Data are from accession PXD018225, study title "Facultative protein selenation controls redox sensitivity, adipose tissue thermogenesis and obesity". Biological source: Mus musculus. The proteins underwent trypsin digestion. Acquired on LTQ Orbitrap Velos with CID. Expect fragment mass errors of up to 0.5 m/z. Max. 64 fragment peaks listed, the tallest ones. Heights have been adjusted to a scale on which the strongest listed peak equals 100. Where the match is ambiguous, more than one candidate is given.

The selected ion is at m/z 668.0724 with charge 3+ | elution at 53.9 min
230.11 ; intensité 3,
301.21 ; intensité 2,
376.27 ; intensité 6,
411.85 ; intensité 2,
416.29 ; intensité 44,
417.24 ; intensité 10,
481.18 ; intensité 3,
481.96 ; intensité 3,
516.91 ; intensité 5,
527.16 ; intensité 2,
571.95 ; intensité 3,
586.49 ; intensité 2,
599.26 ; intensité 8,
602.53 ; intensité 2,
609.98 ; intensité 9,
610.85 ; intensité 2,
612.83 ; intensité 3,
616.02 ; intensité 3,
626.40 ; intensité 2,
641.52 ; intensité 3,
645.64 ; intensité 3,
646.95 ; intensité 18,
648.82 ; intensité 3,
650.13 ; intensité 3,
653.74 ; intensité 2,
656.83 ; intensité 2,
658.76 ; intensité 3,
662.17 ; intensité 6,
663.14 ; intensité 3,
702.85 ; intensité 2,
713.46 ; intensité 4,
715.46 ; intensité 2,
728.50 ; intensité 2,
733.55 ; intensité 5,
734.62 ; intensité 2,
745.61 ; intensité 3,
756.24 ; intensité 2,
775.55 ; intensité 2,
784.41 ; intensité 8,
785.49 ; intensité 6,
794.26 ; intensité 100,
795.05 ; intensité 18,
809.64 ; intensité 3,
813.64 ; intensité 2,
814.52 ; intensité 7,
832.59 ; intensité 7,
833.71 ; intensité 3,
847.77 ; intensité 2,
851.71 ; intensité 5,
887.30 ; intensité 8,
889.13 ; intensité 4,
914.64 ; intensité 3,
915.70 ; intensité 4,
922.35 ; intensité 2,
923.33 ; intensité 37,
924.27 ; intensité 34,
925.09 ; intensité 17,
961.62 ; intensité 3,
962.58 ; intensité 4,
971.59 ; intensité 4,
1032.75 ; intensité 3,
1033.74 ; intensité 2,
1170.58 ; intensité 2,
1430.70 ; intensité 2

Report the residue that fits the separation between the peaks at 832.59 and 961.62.
The interval measures 129.03 and matches glutamate (E), residue mass 129.04.

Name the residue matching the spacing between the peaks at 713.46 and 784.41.
The interval measures 70.95 and matches alanine (A), residue mass 71.04.

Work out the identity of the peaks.
y10^2 794.26, b2 416.29, b2+i 417.24, y6^2 609.98, b6 784.41, y3 832.59, y1 376.27, y2 733.55, y11^2 851.71, y5^2 516.91, b5 713.46, y5 1032.75, y4 961.62, y3+i 833.71, y7^2 645.64, y9^2 745.61, y2+i 734.62, b1 301.21, y5+i 1033.74, b9 1170.58

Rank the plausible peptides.
1. [TMT6plex]-ADPSLAWAEVK[TMT6plex]K[TMT6plex] - very high

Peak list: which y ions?
y1, y2, y3, y4, y5, y6, y7, y9, y10 and y11.